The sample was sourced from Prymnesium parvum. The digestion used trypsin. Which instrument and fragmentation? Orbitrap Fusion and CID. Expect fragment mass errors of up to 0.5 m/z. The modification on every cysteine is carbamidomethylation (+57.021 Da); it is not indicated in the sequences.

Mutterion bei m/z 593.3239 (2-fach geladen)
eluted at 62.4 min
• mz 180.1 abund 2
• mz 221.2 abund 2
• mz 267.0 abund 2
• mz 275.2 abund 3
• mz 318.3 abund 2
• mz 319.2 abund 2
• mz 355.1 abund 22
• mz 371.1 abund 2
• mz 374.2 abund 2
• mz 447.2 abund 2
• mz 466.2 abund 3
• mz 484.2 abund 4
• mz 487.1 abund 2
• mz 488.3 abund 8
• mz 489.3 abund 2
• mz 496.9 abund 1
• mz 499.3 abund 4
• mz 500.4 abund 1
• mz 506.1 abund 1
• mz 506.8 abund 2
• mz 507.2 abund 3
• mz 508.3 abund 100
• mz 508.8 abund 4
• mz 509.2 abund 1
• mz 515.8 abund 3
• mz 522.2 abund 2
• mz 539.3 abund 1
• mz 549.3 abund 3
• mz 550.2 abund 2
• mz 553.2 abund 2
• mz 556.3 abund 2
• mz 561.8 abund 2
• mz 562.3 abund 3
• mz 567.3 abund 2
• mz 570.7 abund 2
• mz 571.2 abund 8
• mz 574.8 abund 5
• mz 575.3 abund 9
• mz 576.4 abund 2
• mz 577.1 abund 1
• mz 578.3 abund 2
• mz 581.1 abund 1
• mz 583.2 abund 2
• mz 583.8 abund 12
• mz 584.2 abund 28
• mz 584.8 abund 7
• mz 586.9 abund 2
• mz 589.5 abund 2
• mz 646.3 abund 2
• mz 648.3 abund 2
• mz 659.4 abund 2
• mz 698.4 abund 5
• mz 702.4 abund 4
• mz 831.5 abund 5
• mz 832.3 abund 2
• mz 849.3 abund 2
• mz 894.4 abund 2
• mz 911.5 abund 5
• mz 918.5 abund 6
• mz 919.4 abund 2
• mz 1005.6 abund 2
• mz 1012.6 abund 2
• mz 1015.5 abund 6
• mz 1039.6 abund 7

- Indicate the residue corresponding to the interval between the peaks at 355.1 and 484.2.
  A gap of 129.1 fits glutamate (E), residue mass 129.0.

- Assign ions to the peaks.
  275.2: y2 +QK
488.3: y4 +NV
702.4: y6 +LT
831.5: y7 +E
918.5: y8 +S
1015.5: y9 +P
508.3: y9^2
355.1: b4
484.2: b5 +E
698.4: b7 +LT
911.5: b9 +NV
1039.6: b10 +Q
571.2: y5-H2O
466.2: b5-H2O
894.4: b9-NH3
584.2: p-H2O^2
489.3: y4 13C
832.3: y7 13C
919.4: y8 13C

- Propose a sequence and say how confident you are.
  GLPSELTNVQK 0.99

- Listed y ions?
  y2, y4, y6, y7, y8 and y9.

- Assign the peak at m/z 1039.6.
  Assignment for m/z 1039.6: b10, i.e. the first 10 residues (GLPSELTNVQ), charge 1+.

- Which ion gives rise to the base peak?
  The ion at m/z 508.3 is y9^2, corresponding to the last 9 residues (PSELTNVQK), charge 2+.

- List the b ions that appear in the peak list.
  b4, b5, b7, b9 and b10.